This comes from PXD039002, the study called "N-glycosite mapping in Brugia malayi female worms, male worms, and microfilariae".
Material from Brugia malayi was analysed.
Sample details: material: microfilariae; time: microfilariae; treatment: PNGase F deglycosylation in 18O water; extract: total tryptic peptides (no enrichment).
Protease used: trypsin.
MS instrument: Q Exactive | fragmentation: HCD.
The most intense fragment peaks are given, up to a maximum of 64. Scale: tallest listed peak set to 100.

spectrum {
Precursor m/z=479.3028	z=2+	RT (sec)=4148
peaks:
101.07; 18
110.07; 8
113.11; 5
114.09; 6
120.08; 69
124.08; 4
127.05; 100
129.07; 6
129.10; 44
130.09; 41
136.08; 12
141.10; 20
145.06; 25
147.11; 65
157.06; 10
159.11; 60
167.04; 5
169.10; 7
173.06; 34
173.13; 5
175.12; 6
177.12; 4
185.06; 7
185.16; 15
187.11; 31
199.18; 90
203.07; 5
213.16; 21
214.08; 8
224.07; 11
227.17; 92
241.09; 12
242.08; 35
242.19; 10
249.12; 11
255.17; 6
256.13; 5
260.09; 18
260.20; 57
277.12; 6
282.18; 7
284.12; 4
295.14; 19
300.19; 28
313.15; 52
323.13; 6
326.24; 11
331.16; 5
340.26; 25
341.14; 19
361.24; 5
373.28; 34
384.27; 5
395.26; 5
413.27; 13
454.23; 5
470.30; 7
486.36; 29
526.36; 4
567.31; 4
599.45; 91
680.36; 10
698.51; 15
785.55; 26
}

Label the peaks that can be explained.
599.45 = y5; 147.11 = y1; 260.20 = y2; 129.10 = y1-H2O; 130.09 = y1-NH3; 242.08 = b3-H2O; 173.06 = b2; 373.28 = y3; 486.36 = y4; 300.19 = internal SVI; 785.55 = y7; 340.26 = internal III; 145.06 = a2; 341.14 = b4-H2O; 260.09 = b3; 698.51 = y6; 413.27 = internal SVII; 326.24 = internal VII; 242.19 = y2-H2O; 470.30 = parent-H2O++; 282.18 = internal SVI-H2O; 384.27 = y7-H2O++; 454.23 = b5-H2O; 567.31 = b6-H2O

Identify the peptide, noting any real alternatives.
GDSVIIILK [99%]

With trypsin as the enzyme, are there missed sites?
Zero.

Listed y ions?
y1, y2, y3, y4, y5, y6 and y7.

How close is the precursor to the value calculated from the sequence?
The error is +0.4 ppm relative to the theoretical m/z of 479.3026.

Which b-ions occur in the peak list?
b2 and b3.